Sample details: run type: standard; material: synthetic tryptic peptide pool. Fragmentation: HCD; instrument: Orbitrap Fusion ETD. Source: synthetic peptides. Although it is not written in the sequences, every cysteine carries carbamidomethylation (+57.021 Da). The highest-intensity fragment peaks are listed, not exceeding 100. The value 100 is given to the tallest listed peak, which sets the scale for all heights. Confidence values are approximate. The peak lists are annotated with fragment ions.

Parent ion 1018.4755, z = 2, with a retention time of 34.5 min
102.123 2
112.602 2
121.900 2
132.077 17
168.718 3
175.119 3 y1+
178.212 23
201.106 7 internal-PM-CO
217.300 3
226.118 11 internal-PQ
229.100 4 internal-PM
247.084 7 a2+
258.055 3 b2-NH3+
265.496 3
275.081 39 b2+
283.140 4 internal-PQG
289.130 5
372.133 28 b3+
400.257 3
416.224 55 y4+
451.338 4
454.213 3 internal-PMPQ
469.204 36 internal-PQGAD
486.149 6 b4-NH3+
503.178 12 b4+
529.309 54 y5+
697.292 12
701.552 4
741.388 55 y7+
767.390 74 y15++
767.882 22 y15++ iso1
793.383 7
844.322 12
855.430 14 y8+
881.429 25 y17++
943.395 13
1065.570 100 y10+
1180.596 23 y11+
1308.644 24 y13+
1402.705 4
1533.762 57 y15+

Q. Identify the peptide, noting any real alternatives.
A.
1. NCPMPQGADPLNPDLPSGR: 99%

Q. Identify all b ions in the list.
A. b2, b3 and b4.

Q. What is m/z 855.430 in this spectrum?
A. Ion: y8+. m/z: 855.430. Corresponds to the last 8 residues (NPDLPSGR), charge 1+.

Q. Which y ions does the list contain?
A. y1, y4, y5, y7, y8, y10, y11, y13, y15 and y17.

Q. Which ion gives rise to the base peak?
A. m/z 1065.570 represents y10+, namely the last 10 residues (PLNPDLPSGR), charge 1+.